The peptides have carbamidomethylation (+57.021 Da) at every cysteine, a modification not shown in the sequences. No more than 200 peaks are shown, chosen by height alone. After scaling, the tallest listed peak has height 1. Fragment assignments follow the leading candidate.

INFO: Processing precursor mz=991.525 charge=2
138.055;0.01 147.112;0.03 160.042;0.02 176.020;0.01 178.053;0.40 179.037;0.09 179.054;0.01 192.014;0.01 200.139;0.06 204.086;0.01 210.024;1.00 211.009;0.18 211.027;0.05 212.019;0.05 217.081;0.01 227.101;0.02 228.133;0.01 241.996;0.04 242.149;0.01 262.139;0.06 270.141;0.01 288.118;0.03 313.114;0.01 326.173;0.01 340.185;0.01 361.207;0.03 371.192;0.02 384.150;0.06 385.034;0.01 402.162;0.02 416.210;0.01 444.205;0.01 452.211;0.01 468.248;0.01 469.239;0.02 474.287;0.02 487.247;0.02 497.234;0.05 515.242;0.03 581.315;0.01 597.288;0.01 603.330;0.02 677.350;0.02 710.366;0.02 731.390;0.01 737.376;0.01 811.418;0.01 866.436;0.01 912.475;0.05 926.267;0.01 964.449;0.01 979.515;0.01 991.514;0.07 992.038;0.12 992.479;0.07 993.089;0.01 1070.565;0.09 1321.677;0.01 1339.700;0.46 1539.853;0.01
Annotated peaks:
- 147.112: y1
- 262.139: y2
- 361.207: y3
- 474.287: y4
- 603.330: y5
- 731.390: y6
- 1070.565: y9
- 1339.700: y12
- 228.133: b3
- 444.205: b5
- 515.242: b6
- 811.418: b9
- 912.475: b10
- 1321.677: y12-H2O
- 497.234: b6-H2O
- 200.139: a3
- 416.210: a5
- 487.247: a6
- 991.514: prec++
- 270.141: PAT internal
- 288.118: SEA internal
- 340.185: PEI internal
- 371.192: EIQ internal
- 597.288: PEIQE internal
- 710.366: PEIQEI internal
Shortlist:
1. GGLSEAKPATPEIQEIVDK (0.99)
Elemental formula: C86H144N22O31
Share of listed intensity explained: 33%
Bond coverage: 12 of 18
From protein: Cystatin-A (CSTA, P01040)
Species: Homo sapiens
Measured neutral mass: 1981.035 Da
Termini: one end was not made by the enzyme
Residues whose order the peaks leave open: G1-L3, S4-E5, P8-A9, P11-I13

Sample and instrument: This one is from Homo sapiens. Protease used: trypsin. MS used: Q Exactive Plus. Fragment m/z values are singly charged equivalents where a charge could be assigned, and as recorded otherwise.